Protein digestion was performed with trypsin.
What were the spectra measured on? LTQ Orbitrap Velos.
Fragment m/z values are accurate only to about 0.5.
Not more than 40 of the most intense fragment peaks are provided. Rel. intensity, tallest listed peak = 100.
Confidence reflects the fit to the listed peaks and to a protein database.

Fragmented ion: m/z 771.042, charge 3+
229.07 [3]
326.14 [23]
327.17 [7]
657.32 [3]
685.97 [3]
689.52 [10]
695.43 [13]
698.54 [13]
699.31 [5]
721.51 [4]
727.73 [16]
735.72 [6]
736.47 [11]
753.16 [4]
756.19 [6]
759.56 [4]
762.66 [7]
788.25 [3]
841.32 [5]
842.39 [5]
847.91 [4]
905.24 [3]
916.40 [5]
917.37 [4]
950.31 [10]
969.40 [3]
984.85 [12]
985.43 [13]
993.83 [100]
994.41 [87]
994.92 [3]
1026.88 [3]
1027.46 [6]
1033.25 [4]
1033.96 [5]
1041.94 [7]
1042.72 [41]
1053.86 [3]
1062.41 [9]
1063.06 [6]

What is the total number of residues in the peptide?
The peptide has 22 residues.

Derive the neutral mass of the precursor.
2310.104 Da = 3 × (m/z − 1.00728).

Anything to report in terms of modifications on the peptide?
No.

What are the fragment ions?
229.07: y2
326.14: y3
841.32: y8
969.40: y9
698.54: y13 2+
762.66: y14 2+
905.24: y17 2+
1062.41: y20 2+
788.25: b8
916.40: b9
735.72: b14 2+
950.31: b18 2+
993.83: b19 2+
1041.94: b20 2+
695.43: b20 3+
985.43: a10
727.73: b21 3+ or b14-NH3 2+
984.85: b19-NH3 2+ or b19-H2O 2+

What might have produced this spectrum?
GMADQDGLKPTIDKPSEDSPPL
Match probability: 99%

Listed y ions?
y2, y3, y8, y9, y13, y14, y17 and y20.

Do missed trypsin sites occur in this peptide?
No.